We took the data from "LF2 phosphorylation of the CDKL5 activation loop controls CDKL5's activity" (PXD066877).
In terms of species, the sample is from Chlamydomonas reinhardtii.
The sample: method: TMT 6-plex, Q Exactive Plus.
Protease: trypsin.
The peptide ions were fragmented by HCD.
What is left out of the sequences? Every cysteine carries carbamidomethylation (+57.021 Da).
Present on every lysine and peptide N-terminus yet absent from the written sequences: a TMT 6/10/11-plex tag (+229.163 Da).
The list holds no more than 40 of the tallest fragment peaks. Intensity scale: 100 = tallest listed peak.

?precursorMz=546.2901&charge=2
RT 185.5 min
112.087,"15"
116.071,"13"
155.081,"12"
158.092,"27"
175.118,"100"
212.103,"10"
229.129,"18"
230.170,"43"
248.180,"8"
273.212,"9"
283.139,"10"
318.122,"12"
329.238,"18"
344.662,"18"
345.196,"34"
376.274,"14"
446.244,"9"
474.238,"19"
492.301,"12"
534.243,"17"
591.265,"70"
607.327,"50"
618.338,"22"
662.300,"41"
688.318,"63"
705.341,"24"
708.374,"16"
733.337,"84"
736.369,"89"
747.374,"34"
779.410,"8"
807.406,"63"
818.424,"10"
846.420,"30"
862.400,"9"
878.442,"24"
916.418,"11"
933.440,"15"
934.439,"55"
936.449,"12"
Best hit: DEMGALAR (prob. 0.99)
Formula: C42[13C]4H79N12[15N]O15S
Matched intensity: 44%
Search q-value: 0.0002
Protein match: Alanine--tRNA ligase (CHLRE_02g143200v5, A0A2K3E3Y9)
Protein's organism: Chlamydomonas reinhardtii
Observed mass: 1090.566 Da
Residues the ladder does not order: M3-G4
Fragment ions:
y1: 175.118
y6: 618.338
y7: 747.374
b1: 345.196
b2: 474.238
b4: 662.300
b5: 733.337
b6: 846.420
y1-NH3: 158.092
y2-NH3: 229.129
a2: 446.244
a5: 705.341
a6: 818.424
imm R-NH3: 112.087
cleaved tag: 230.170